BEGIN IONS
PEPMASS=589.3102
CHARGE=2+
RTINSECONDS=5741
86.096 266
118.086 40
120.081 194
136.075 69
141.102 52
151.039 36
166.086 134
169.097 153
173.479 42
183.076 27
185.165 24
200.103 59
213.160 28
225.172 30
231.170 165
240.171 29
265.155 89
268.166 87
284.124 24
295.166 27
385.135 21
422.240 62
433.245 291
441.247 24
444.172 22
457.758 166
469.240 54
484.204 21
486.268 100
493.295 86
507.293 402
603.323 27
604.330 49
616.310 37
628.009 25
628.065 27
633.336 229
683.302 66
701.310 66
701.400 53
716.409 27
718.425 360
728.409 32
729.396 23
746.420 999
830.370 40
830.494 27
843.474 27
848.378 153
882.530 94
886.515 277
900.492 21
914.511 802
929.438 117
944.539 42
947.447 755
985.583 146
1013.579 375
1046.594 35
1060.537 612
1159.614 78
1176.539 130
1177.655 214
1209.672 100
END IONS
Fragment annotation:
y1 +V 118.086
y2 +I 231.170
b2 +AQ 200.103
b7 701.310
b8 +F 848.378
b9 +V 947.447
b10 +I 1060.537
y2-H2O 213.160
b2-NH3 183.076
b7-H2O 683.302
b8-H2O 830.370
b9-H2O 929.438
int(QAED) 444.172
imm L/I 86.096
imm F 120.081
Potential peptides:
1. AQAEDSVFVIV (firm)
Modified residues: none
Calculated mass: 1176.6027 Da
Precursor mass error: +2.7 ppm
Intensity explained: 29%
Bonds covered: 5 of 10
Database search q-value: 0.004
Observed mass: 1176.606 Da
Residues whose order the peaks leave open: A1-Q2, A3-V7
Further peaks fit a co-eluting peptide: RLSEFIPAVF, 2+, precursor 589.83. Ions: y1 166.086, y2 265.155, y4 433.245, b4 486.268, b5 633.336, b6 746.420, b7 843.474, b8 914.511, b9 1013.579

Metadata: Origin (species): Homo sapiens. HLA-I complexes from SK-N-MC/HLA-A*02:01 cells were immunoprecipitated (bb7.2 then w6/32) and acid-eluted. Peptides were fractionated on monolithic C18 RP-HPLC into pools, then analysed label-free on an Orbitrap Fusion. The sample: run type: fraction series; strain: SK-N-MC expressing HLA-A*02:01; material: cells; health: Ewing sarcoma; treatment: untreated; extract: HLA class I peptides (bb7.2 immunoprecipitation); fraction: 10. No protease digestion was performed before the peptides were measured. Data acquired on Orbitrap Fusion.